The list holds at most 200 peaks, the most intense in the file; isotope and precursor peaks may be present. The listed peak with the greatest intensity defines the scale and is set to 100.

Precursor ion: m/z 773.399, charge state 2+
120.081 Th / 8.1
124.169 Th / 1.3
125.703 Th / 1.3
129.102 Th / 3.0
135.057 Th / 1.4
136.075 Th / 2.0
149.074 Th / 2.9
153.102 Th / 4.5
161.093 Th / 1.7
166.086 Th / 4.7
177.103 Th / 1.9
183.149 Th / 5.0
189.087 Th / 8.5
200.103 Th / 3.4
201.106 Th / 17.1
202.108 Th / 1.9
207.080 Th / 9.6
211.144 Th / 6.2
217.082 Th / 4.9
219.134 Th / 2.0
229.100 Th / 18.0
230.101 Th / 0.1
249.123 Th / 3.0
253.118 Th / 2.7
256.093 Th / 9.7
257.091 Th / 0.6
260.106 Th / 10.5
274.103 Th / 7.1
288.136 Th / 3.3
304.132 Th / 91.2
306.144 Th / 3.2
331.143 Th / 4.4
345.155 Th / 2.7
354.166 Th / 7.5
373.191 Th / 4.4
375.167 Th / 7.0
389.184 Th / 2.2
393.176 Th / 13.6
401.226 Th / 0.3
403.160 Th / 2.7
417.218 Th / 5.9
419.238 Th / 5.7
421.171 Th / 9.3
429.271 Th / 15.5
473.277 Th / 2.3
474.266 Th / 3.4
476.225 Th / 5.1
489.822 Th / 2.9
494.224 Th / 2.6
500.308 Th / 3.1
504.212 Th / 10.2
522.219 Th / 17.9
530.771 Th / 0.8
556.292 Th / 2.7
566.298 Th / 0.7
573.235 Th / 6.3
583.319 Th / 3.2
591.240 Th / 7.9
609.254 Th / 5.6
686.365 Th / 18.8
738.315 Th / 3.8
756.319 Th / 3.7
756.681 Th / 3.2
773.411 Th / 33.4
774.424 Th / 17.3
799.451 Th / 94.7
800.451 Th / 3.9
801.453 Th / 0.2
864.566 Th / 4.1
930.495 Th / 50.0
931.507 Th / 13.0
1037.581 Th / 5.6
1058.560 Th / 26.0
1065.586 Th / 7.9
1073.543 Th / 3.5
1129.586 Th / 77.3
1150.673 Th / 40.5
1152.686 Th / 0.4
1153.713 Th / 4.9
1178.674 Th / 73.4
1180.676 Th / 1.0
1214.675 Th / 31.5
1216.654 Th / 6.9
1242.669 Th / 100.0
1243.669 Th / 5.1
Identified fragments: y(2) (207.080), y(3) (304.132), y(4) (417.218), b(4) (476.225), b(6) (686.365), b(7) (799.451), b(8) (930.495), b(9) (1058.560), b(10) (1129.586), b(11) (1242.669), b(10)-CH4SO (1065.586), b(10)-H2O++ (556.292), b(11)-CH4SO (1178.674), a(11) (1214.675), int(PL-CO) (183.149), int(QA) (200.103), int(PM-CO) (201.106), int(PL) (211.144), int(PM) (229.100), int(MQ) (260.106), int(MQA) (331.143), int(LMQ) (373.191), int(PM-CO) isotope (202.108), int(PM) isotope (230.101), b(7) isotope (800.451), b(7) 2nd isotope (801.453), b(11) isotope (1243.669)
Putative peptide: RM[Oxidation]ATPLLMQALPMG
Confidence: 85%
Lower-ranked matches: RAM[Oxidation]TPLLMQALPMG (confidence 10%)
Modifications: oxidation on M2; Formula: C66H116N18O18S3; Calculated mass: 1544.7877 Da; Intensity explained: 66%; Bond coverage: 8 of 13; From protein: HLA class II histocompatibility antigen gamma chain (CD74, P04233)

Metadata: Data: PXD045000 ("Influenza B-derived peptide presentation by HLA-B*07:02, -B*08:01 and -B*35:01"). Organism(s): Homo sapiens. Experimental condition: strain: C1R.B*07:02; material: B-lymphoblastoid cells; genotype: transfected with HLA-B*07:02; treatment: uninfected; extract: HLA class I peptides immunopurified with W6/32 antibody; fraction: pool 7. Protease: none. Instrument for these spectra: Q Exactive.